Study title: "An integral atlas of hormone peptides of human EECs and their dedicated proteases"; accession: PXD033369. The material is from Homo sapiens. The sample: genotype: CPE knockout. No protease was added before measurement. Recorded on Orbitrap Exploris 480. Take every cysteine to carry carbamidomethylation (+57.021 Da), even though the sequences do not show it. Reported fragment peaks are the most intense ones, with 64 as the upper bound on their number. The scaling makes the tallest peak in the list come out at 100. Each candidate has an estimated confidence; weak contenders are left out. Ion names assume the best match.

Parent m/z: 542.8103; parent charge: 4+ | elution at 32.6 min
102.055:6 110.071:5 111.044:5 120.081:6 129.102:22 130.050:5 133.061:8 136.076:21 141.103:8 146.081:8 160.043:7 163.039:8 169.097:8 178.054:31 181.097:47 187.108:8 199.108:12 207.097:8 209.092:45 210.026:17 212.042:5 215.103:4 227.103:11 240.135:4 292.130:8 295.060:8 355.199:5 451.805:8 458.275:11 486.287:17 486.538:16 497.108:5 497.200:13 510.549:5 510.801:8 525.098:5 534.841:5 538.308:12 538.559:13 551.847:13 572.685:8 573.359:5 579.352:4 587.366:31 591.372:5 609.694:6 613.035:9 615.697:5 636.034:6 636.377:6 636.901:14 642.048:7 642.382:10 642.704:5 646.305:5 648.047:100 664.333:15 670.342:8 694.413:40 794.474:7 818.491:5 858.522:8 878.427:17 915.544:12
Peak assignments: y2 +TS = 207.097, y8++ = 451.805, y10++ +AE = 551.847, y11++ +A = 587.366, y12++ +V = 636.901, y13++ +D = 694.413, y15++ +TV = 794.474, y16++ +K = 858.522, y16+++ = 572.685, y17+++ +E = 615.697, y18+++ +P = 648.047, y18++++ = 486.287, y19++++ +P = 510.549, b2 +EP = 227.103, b2-H2O = 209.092, b6-H2O = 664.333, b8-H2O = 878.427, a1 = 102.055, a2 = 199.108, prec-H2O++++ = 538.308, prec-NH3++++ = 538.559, int(VD-CO) = 187.108, int(VD) = 215.103, int(PEK) = 355.199, int(PEKTVD) = 670.342, y18++++ iso1 = 486.538, y19++++ iso1 = 510.801
Sequences that fit:
#1 EPPEKTVDVAAEKKVVKITS: 0.99
Modified residues: none; Calculated monoisotopic mass: 2167.2100 Da; Precursor error: +1.0 ppm; Bond coverage: 11 of 19; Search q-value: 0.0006; From protein: SAP domain-containing ribonucleoprotein (SARNP, P82979); Location: 76-95; Protein's organism: Homo sapiens; Neutral mass: 2167.212 Da